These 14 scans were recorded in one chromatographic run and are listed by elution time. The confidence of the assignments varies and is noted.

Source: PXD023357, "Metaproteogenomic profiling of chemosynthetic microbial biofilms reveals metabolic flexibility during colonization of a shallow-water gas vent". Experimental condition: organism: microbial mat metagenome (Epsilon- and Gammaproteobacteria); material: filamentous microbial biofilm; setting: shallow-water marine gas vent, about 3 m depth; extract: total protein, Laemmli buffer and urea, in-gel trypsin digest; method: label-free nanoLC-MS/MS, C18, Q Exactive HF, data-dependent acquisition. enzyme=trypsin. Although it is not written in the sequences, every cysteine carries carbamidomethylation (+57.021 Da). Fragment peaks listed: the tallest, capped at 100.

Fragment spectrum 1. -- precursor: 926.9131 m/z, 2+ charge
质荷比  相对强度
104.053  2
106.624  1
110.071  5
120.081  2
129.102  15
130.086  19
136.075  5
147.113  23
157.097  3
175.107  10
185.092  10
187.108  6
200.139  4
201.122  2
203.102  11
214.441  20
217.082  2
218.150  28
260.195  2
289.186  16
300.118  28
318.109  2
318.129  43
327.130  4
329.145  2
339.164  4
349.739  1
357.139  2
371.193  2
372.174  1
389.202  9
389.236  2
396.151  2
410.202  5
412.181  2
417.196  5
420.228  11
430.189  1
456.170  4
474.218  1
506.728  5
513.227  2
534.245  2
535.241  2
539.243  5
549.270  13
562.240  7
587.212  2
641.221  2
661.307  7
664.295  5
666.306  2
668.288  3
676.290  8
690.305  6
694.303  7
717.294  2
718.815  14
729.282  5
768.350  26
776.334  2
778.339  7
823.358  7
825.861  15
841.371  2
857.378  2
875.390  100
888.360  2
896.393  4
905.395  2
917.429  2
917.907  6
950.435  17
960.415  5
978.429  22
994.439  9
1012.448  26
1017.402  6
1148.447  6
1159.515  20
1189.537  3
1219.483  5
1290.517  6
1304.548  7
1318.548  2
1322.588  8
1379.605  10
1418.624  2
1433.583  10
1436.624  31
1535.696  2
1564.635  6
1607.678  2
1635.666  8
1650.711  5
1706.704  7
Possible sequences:
1) AQDVGGYFHPNDEMAAK isolated at M+3 (confidence 0.85)
2) AQ(+0.98)DVGGYFHPNDEMAAK isolated at M+2 (confidence 0.10)
Neutral mass: 1851.812 Da (M+3 peak)
Annotation (best match):
M immonium 104.053
H immonium 110.071
F immonium 120.081
y1-H2O 129.102
y1-NH3 130.086
Y immonium 136.075
y1 147.113
internal VG 157.097
y2-H2O 200.139
y2-NH3 201.122
y2 218.150
y3 289.186
internal PND 327.130
internal DVGG 329.145
y4 420.228
internal PNDE 456.170
y9^2 506.728
y5 549.270
internal PNDEM 587.212
y6 664.295
y12^2 690.305
y13^2 718.815
y14^2 768.350
y7 778.339
y15^2 825.861
y8-H2O 857.378
y8 875.390
y9-H2O 994.439
y9 1012.448
y10 1159.515
y11 1322.588
y12 1379.605
y13-H2O 1418.624
y13 1436.624
y14 1535.696
y15 1650.711

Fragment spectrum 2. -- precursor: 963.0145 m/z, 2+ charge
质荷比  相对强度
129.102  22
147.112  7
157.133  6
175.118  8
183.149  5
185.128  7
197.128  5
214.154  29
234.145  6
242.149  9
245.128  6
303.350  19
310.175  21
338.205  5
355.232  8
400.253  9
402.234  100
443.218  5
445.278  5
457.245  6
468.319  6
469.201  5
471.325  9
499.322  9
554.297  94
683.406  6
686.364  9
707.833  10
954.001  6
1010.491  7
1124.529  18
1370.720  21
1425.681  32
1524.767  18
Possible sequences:
1) KTAVVSTINGDANVPFYK isolated at M+1 (confidence 0.90)
Neutral mass: 1924.014 Da (M+1 peak)
Annotation:
y1-H2O 129.102
y1 147.112
internal VP 197.128
internal PF 245.128
y2 310.175
b4 400.253
y3 457.245
a5 471.325
b5 499.322
y4 554.297
prec-NH3^2 954.001
y9 1010.491
y10 1124.529
b14 1370.720
y13 1425.681
y14 1524.767

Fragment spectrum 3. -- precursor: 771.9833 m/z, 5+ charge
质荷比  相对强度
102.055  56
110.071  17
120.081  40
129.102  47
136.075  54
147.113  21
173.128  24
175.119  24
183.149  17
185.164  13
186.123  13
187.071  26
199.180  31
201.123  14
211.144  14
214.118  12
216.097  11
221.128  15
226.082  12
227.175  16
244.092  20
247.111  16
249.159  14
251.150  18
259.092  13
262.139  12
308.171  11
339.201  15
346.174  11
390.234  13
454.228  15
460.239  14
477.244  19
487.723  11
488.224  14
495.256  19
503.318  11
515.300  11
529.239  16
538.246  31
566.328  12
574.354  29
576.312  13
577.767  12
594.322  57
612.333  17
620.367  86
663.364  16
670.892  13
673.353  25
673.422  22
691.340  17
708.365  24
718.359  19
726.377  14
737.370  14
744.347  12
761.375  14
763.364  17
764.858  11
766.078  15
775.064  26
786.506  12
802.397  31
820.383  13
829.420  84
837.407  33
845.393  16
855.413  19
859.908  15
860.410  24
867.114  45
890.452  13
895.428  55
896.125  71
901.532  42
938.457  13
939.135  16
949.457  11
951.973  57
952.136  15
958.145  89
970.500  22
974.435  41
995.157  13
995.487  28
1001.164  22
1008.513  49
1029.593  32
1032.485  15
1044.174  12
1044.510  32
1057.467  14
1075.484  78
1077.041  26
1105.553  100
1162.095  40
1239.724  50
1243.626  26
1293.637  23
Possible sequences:
1) EGKPTVNEEGESLYLGHLLADEELRN(+0.98)SLSEEQIR (confidence 0.90)
Precursor mass error: -0.2 ppm; Neutral mass: 3854.880 Da
Annotation:
a1 102.055
H immonium 110.071
Y immonium 136.075
internal TV-CO 173.128
y1 175.119
internal GK 186.123
b2 187.071
internal LL-CO 199.180
internal TV 201.123
internal VN 214.118
internal NE-CO 216.097
internal NE-H2O 226.082
internal LL 227.175
internal NE 244.092
internal HL 251.150
internal EE 259.092
internal LGH 308.171
b5-H2O 495.256
b6-H2O 594.322
b6 612.333
y11^2 673.353
b7-H2O 708.365
y18^3 718.359
b7 726.377
y19^3 737.370
y6-NH3 744.347
y6 761.375
y20^3 775.064
y13^2 802.397
y21^3 829.420
b8-H2O 837.407
b8 855.413
y14^2 859.908
y14^2+i 860.410
y22^3 867.114
y15^2 895.428
y23^3 896.125
y24^3 939.135
y16^2 951.973
y25^3 958.145
y26^3 1001.164
y17^2 1008.513
y27^3 1044.174
y27^3+i 1044.510
y18^2 1077.041
y19^2 1105.553
y20^2 1162.095
y21^2 1243.626

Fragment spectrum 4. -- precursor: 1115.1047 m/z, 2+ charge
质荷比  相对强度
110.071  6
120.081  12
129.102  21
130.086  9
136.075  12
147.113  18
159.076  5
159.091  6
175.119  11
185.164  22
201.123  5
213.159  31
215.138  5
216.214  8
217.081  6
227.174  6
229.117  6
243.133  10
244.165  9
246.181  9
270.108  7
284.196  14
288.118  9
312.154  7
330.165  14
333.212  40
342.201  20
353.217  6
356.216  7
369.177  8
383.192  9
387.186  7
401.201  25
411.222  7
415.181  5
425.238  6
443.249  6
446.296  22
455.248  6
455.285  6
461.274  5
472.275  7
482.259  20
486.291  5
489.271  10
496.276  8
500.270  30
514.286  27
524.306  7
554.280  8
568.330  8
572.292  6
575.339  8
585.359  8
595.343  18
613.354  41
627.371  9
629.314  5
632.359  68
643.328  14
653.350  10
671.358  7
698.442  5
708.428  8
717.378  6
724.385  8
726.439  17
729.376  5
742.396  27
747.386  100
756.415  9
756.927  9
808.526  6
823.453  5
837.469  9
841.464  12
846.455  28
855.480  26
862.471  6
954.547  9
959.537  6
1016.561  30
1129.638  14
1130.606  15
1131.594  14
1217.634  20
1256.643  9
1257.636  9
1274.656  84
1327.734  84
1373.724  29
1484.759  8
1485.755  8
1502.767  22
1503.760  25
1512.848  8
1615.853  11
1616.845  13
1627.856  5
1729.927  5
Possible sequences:
1) VIASELLEVGSNGLVN(+0.98)GEISVK isolated at M+1 (confidence 0.90)
Neutral mass: 2228.195 Da (M+1 peak)
Annotation:
y1-H2O 129.102
y1-NH3 130.086
y1 147.113
internal AS 159.076
a2 185.164
internal IS 201.123
b2 213.159
internal EL-CO 215.138
internal SE 217.081
internal LL 227.174
internal EV 229.117
internal EL 243.133
y2 246.181
internal ASE-H2O 270.108
b3 284.196
internal ASE 288.118
internal SEL-H2O 312.154
internal SEL 330.165
y3 333.212
internal LEV 342.201
b4-H2O 353.217
internal ELL 356.216
internal GEIS 387.186
internal IASE 401.201
internal N(+0.98)GEI 415.181
internal SELL 443.249
y4 446.296
internal LLEV 455.285
a5 472.275
b5-H2O 482.259
b5 500.270
y5 575.339
a6 585.359
b6-H2O 595.343
b6 613.354
y13-NH3^2 629.314
y6 632.359
a7 698.442
b7-H2O 708.428
b7 726.439
y7-H2O 729.376
y7 747.386
b8-H2O 837.469
y8 846.455
b8 855.480
b9 954.547
y9 959.537
y10 1016.561
y11 1130.606
y12 1217.634
y13-H2O 1256.643
y13-NH3 1257.636
y13 1274.656
y14 1373.724
y15-H2O 1484.759
y15-H2O+i 1485.755
y15 1502.767
y15+i 1503.760
y16 1615.853
y16+i 1616.845

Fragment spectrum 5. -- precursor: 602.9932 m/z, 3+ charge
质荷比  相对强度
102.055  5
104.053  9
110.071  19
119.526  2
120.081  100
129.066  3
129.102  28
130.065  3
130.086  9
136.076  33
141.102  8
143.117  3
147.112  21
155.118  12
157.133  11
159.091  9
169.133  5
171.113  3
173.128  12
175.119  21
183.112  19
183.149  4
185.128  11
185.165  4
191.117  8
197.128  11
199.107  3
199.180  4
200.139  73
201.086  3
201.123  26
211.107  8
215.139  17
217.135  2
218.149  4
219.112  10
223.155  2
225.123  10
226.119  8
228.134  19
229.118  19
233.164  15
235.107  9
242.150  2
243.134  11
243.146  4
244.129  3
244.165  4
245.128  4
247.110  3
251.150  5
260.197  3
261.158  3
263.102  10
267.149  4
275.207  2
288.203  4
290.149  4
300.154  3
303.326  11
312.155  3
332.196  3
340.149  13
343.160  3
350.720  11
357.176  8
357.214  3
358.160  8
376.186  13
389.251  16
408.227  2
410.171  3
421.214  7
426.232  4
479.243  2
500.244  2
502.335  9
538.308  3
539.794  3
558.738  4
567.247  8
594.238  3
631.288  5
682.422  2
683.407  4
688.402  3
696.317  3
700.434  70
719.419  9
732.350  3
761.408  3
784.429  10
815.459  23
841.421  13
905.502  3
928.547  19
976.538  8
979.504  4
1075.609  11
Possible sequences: none found
Neutral mass: 1805.958 Da

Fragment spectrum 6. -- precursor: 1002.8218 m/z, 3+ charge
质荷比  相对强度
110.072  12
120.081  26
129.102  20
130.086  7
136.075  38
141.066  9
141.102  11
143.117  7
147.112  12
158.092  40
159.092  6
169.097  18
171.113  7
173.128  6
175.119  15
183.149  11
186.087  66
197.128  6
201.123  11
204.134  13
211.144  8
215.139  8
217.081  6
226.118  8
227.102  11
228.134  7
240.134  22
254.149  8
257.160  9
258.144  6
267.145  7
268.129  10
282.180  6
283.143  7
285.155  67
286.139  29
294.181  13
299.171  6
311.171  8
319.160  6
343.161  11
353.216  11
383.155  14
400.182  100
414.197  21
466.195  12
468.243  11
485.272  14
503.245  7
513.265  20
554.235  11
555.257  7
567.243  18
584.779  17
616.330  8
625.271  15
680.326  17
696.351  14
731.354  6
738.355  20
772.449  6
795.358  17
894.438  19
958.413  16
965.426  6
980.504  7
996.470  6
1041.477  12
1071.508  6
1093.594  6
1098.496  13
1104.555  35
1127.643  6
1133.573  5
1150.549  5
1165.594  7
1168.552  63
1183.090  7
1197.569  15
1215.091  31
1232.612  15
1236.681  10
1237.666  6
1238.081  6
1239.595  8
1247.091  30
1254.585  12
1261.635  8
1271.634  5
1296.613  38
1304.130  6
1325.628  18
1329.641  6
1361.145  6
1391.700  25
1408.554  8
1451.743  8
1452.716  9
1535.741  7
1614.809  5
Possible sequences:
1) NAVDIPGFEHALGVMGVGAPLYDLTM(+15.99)DGK isolated at M+3 (confidence 0.90)
Neutral mass: 3005.444 Da (M+3 peak)
Annotation:
H immonium 110.072
F immonium 120.081
y1-H2O 129.102
y1-NH3 130.086
Y immonium 136.075
internal AP-CO 141.102
internal AV-CO 143.117
y1 147.112
a2 158.092
internal AP 169.097
internal AV 171.113
internal IP-CO 183.149
b2 186.087
internal LT-H2O 197.128
y2 204.134
internal IP 211.144
internal LT 215.139
internal GAP 226.118
internal VGA 228.134
a3 257.160
b3-H2O 267.145
b3-NH3 268.129
internal APL 282.180
b3 285.155
internal AVD 286.139
y3 319.160
b4-NH3 383.155
b4 400.182
y4 466.195
a5 485.272
y5-CH4SO 503.245
b5 513.265
y5 567.243
y10^2 584.779
y6-CH4SO 616.330
y6 680.326
y7-CH4SO 731.354
y7 795.358
y8 958.413
y9 1071.508
y10-CH4SO 1104.555
y10-H2O 1150.549
y10 1168.552
y23^2 1197.569
y12-CH4SO 1232.612
y11 1239.595
y12 1296.613

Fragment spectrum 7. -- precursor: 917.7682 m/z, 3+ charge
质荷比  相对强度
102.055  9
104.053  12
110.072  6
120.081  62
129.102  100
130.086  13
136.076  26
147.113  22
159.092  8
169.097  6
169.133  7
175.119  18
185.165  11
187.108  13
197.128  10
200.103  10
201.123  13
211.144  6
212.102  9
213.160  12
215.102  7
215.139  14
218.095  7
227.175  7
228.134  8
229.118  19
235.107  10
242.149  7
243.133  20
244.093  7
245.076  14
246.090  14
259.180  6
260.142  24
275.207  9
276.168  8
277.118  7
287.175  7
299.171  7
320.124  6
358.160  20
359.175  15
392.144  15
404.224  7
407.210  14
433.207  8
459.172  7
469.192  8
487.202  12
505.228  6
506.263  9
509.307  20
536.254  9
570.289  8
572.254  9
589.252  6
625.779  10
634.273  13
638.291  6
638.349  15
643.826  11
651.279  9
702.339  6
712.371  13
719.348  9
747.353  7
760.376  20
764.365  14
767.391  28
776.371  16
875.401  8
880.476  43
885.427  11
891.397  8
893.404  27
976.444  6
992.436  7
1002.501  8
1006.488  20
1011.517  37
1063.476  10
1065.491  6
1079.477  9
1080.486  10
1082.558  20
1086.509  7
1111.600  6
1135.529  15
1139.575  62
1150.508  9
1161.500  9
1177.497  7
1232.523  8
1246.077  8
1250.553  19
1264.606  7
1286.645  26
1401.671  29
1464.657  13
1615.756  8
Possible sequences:
1) MKFEDIEIEDVDFGAMLEESFKK isolated at M+1 (confidence 0.99)
Neutral mass: 2750.283 Da (M+1 peak)
Annotation:
E immonium 102.055
M immonium 104.053
F immonium 120.081
y1-H2O 129.102
y1-NH3 130.086
y1 147.113
internal DV-CO 187.108
internal DI-CO 201.123
internal DV 215.102
internal IE-CO 215.139
internal DI 229.118
internal SF 235.107
internal IE 243.133
internal ED 245.076
b2 260.142
y2 275.207
internal KF 276.168
internal FE 277.118
internal DFG 320.124
internal EDI 358.160
internal FED 392.144
b3 407.210
internal EDVD 459.172
internal EDIE 487.202
internal FEDI 505.228
y8^2 506.263
y4 509.307
b4 536.254
y10^2 570.289
b10^2 625.779
y5 638.349
y11^2 643.826
b5 651.279
b6 764.365
y6 767.391
b7-H2O 875.401
y7 880.476
b7 893.404
b8 1006.488
y8 1011.517
y9 1082.558
b9 1135.529
y10 1139.575
y21^2 1246.077
b10 1250.553
y11 1286.645
y12 1401.671
b12 1464.657
y14 1615.756

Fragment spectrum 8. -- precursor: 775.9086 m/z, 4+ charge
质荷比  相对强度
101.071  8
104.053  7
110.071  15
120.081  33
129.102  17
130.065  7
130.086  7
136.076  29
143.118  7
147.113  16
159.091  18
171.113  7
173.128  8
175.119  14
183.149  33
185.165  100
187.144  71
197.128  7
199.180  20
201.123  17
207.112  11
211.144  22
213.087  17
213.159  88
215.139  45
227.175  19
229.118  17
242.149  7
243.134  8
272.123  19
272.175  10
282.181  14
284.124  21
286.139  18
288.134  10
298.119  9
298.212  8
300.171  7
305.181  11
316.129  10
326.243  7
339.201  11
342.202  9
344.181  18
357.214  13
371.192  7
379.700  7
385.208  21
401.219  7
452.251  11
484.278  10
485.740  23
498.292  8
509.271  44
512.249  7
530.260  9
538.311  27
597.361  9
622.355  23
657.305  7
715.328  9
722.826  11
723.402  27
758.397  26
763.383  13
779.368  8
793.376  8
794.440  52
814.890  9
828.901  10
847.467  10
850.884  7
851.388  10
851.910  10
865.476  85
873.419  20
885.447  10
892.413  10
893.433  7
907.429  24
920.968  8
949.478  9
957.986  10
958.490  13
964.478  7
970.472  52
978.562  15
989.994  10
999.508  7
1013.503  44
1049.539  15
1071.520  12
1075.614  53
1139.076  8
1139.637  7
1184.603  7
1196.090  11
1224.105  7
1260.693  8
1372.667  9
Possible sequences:
1) VLLDGVIDGQLDGAHMLAGQPLAATIGFGTK and a sodium ion in place of a proton (+21.982 Da), position not fixed by the fragments (confidence 0.90)
Neutral mass: 3099.605 Da
Annotation:
Q immonium 101.071
M immonium 104.053
H immonium 110.071
F immonium 120.081
y1-H2O 129.102
y1-NH3 130.086
internal IG-CO 143.118
y1 147.113
internal IG 171.113
internal PL-CO 183.149
a2 185.165
internal TI-CO 187.144
internal TI-H2O 197.128
internal LL-CO 199.180
internal LD-CO 201.123
internal PL 211.144
b2 213.159
internal TI 215.139
internal LL 227.175
internal LD 229.118
internal QL 242.149
internal DGV 272.123
internal PLA 282.181
internal LDG 286.139
y3 305.181
b3 326.243
internal QPL 339.201
internal LLD 342.202
internal LAAT 357.214
internal LDGV 385.208
y4 452.251
b5 498.292
y5 509.271
y11^2 538.311
b6 597.361
y6 622.355
y7 723.402
b15^2 763.383
y8 794.440
b16^2 828.901
y9-H2O 847.467
y9 865.476
b17^2 885.447
b18^2 920.968
b19^2 949.478
y10 978.562
b20^2 1013.503
y11 1075.614
y24^2 1196.090
y13 1260.693

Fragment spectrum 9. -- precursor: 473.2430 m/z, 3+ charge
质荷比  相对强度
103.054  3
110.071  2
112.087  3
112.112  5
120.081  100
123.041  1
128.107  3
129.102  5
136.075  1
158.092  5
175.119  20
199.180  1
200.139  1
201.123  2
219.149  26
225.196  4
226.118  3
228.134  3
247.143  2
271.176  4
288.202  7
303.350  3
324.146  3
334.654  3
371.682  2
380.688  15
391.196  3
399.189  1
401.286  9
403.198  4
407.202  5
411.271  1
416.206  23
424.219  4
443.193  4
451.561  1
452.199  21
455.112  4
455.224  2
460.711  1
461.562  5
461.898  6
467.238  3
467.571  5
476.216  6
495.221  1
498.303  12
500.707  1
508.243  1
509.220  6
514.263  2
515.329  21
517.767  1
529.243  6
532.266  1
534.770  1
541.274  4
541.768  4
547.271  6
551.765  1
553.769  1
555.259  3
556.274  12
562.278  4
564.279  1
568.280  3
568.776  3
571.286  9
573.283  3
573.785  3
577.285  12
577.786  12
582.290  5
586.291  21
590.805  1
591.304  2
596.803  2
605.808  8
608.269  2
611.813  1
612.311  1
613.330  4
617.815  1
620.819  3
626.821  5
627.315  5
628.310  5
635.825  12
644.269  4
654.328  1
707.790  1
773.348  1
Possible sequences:
1) FVGSVFIDNLLR, carrying a calcium ion in place of two protons (+37.947 Da) at an undetermined site (confidence 0.90)
Neutral mass: 1416.707 Da
Annotation:
R-NH3 immonium 112.087
F immonium 120.081
y1-NH3 158.092
y1 175.119
internal NL-CO 200.139
a2 219.149
internal NL 228.134
b2 247.143
y2-NH3 271.176
y2 288.202
y5^2 334.654
b4 391.196
y3 401.286
y11^3 424.219
prec-H2O^3 467.238
prec-NH3^3 467.571
y4-NH3 498.303
y8^2 514.263
y4 515.329
y10-H2O^2 577.285
y10-H2O^2+i 577.786
y10^2 586.291
y11-H2O^2 626.821
y11-NH3^2 627.315
y11^2 635.825

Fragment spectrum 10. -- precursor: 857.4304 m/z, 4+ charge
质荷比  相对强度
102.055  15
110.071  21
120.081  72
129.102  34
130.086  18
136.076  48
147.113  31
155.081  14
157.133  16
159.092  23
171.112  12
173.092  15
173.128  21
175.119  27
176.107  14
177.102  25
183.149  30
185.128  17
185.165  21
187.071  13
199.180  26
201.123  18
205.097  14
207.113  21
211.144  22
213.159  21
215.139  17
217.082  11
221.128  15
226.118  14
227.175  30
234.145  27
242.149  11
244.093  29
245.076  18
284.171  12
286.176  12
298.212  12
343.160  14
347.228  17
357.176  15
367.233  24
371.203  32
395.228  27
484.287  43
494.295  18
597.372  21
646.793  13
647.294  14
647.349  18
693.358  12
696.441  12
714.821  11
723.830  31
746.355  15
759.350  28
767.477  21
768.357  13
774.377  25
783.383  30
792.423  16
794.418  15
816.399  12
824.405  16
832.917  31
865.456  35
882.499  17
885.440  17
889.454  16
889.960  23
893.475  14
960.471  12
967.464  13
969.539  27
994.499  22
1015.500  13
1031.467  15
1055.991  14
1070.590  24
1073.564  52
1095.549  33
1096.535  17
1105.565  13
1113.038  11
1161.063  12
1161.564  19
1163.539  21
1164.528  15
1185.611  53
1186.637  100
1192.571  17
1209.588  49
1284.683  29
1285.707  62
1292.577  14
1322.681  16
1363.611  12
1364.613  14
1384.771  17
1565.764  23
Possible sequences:
1) GFETLHVTYDDATAILIGDALNTEAFYHLSK isolated at M+1 (confidence 0.50)
2) GFETLHVTYDDATAILIGDALNTEAFYHISK isolated at M+1 (confidence 0.50)
Neutral mass: 3425.692 Da (M+1 peak)
Annotation (best match):
E immonium 102.055
H immonium 110.071
F immonium 120.081
y1-H2O 129.102
y1-NH3 130.086
Y immonium 136.076
y1 147.113
a2 177.102
b2 205.097
y2 234.145
internal GDA 244.093
internal TAI 286.176
internal AIL 298.212
y3 347.228
internal IGDA 357.176
y4 484.287
y5 647.349
y13-NH3^2 746.355
y14-H2O^2 774.377
y14^2 783.383
y6 794.418
y7 865.456
b8 885.440
y8 994.499
y9 1095.549
b10 1163.539
y10-NH3 1192.571
y10 1209.588
y11 1322.681
y14 1565.764

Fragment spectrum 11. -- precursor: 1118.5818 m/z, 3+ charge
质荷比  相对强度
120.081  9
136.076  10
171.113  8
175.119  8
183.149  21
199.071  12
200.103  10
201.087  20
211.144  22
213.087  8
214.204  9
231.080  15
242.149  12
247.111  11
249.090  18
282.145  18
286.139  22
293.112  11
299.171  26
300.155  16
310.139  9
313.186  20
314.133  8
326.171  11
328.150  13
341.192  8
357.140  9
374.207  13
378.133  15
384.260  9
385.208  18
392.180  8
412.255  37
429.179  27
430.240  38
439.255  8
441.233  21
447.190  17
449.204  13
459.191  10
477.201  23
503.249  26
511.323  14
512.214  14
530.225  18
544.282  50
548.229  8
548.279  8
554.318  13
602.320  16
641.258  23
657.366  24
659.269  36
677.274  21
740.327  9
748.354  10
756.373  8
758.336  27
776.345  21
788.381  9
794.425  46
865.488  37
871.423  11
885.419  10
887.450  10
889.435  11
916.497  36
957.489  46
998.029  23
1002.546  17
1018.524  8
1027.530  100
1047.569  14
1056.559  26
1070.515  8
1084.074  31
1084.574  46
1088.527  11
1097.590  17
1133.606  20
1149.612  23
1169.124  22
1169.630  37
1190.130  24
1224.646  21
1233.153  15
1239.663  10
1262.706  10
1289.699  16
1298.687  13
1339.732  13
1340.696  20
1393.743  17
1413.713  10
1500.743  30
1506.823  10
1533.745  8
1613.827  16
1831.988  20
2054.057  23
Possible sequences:
1) EAVM(+15.99)TEVIKAVIPSELLS(+27.99)DDIVYHINPTGR (confidence 0.60)
2) EAVM(+15.99)TEVIKAVIPS(+27.99)ELLSDDIVYHINPTGR (confidence 0.20)
3) none of these (confidence 0.20)
Neutral mass: 3352.724 Da
Annotation (best match):
Y immonium 136.076
internal AV 171.113
y1 175.119
internal IP-CO 183.149
b2 201.087
internal IP 211.144
internal M(+15.99)T-H2O 231.080
internal VM(+15.99) 247.111
internal M(+15.99)T 249.090
b3-H2O 282.145
b3 300.155
internal PSE 314.133
internal M(+15.99)TE 378.133
b4-H2O 429.179
y4 430.240
b4 447.190
internal VM(+15.99)TE 477.201
b5-H2O 530.225
y5 544.282
b5 548.229
y6 657.366
b6-H2O 659.269
b6 677.274
a7 748.354
b7-H2O 758.336
b7 776.345
y7 794.425
b8-H2O 871.423
b8 889.435
y8 957.489
y9 1056.559
y20^2 1133.606
y21^2 1169.124
y10 1169.630
b22-H2O^2 1190.130
y22-NH3^2 1224.646
y22^2 1233.153
y23^2 1289.699
b24-NH3^2 1340.696
b15 1613.827

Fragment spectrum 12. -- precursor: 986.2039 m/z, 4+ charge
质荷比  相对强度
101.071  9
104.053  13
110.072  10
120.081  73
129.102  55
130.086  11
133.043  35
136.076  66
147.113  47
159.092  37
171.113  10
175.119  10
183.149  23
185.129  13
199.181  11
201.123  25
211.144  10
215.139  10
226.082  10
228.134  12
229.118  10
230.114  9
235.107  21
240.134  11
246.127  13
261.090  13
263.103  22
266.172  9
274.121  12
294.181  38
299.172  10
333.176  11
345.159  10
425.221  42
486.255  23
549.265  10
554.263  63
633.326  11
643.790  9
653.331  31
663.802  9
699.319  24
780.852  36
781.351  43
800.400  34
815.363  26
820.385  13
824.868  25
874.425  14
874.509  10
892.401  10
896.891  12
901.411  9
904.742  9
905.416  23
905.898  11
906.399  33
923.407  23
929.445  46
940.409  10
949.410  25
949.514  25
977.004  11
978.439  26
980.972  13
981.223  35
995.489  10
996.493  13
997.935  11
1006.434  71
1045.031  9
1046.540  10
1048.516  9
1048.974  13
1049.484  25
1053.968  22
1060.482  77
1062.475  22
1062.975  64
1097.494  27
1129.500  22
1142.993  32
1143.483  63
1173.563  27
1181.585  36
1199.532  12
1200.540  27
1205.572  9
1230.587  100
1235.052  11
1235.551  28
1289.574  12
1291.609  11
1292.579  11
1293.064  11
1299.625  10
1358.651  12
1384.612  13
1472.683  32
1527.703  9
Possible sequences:
1) KLEDFPQHDTDAYSYSGGLCMANQGLLEFVEMFK isolated at M+1 (confidence 0.98)
Neutral mass: 3940.786 Da (M+1 peak)
Annotation:
Q immonium 101.071
M immonium 104.053
H immonium 110.072
F immonium 120.081
y1-H2O 129.102
y1-NH3 130.086
C(cam) immonium 133.043
Y immonium 136.076
y1 147.113
internal GL 171.113
internal VE-CO 201.123
internal GGL 228.134
internal VE 229.118
internal AY 235.107
internal LC-CO 246.127
internal EM 261.090
internal DF 263.103
internal LC 274.121
y2 294.181
internal QGL 299.172
y3 425.221
b4 486.255
y4 554.263
b5 633.326
y5 653.331
b11^2 663.802
b12^2 699.319
b13^2 780.852
b13^2+i 781.351
y6 800.400
b14-H2O^2 815.363
b15-H2O^2 896.891
b15^2 905.898
b15^2+i 906.399
y7 929.445
b16-H2O^2 940.409
b16^2 949.410
b8 995.489
b8+i 996.493
b18^2 1006.434
b19-H2O^2 1053.968
b19^2 1062.975
b20^2 1142.993

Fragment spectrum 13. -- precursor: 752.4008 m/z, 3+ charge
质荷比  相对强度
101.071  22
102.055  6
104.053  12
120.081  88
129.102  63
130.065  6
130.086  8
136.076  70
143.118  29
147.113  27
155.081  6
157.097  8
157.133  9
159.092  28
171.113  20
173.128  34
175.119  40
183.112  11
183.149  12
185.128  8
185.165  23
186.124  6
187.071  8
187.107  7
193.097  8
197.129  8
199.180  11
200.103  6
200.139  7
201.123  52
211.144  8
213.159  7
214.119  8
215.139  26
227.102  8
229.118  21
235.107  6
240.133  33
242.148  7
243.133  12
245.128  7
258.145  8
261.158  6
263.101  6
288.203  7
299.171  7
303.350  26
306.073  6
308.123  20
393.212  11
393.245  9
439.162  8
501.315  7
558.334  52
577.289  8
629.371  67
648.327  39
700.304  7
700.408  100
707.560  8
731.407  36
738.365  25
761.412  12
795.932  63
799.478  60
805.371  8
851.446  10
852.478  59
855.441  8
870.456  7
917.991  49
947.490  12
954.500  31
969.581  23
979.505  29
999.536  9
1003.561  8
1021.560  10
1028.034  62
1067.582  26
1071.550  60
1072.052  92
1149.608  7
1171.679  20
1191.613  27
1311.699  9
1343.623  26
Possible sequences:
1) ISGYMLESALQAGLVAAGVNIR plus a sodium ion in place of a proton (+21.982 Da), site not determined (confidence 0.90)
Neutral mass: 2254.181 Da
Annotation:
Q immonium 101.071
M immonium 104.053
internal GV-CO 129.102
Y immonium 136.076
internal GL-CO 143.118
internal GV 157.097
internal AL-CO 157.133
internal GL 171.113
a2 173.128
y1 175.119
b2-H2O 183.112
internal AL 185.128
internal LV-CO 185.165
internal VN-CO 186.124
internal QA 200.103
b2 201.123
internal LV 213.159
internal VN 214.119
b3-H2O 240.133
internal LQ 242.148
b3 258.145
y2 288.203
internal VAAG 299.171
internal SGY 308.123
internal SGYM 439.162
y4 501.315
y5 558.334
y6 629.371
y7 700.408
y16^2 795.932
y8 799.478
y17^2 852.478
y18^2 917.991
y10 969.581
y20^2 1028.034
y21^2 1071.550
y21^2+i 1072.052
b13 1343.623

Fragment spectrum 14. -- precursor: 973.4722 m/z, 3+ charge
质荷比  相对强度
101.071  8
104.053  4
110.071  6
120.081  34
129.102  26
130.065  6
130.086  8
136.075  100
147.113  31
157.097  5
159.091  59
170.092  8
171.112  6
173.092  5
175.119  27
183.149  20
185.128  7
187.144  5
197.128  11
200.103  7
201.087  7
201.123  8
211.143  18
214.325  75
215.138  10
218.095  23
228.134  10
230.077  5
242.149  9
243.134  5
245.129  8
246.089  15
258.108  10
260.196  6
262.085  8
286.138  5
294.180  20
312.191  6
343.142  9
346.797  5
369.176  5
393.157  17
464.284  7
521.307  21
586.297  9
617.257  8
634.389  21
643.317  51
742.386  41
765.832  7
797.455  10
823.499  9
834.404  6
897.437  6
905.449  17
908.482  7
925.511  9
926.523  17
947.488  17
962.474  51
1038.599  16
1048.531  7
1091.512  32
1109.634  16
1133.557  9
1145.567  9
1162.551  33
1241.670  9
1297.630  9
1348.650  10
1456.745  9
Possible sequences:
1) NMFYKEGEYANLSEMALQYLGGIFK isolated at M+2 (confidence 0.98)
Neutral mass: 2917.395 Da (M+2 peak)
Annotation:
Q immonium 101.071
M immonium 104.053
F immonium 120.081
y1-H2O 129.102
y1-NH3 130.086
Y immonium 136.075
y1 147.113
a2 218.095
internal LGG 228.134
b2 246.089
y2 294.180
b3 393.157
y4 464.284
y5 521.307
b10^2 617.257
y6 634.389
b13-NH3^2 765.832
y7 797.455
y8-NH3 908.482
y8 925.511
y9 1038.599
y10 1109.634
y13 1456.745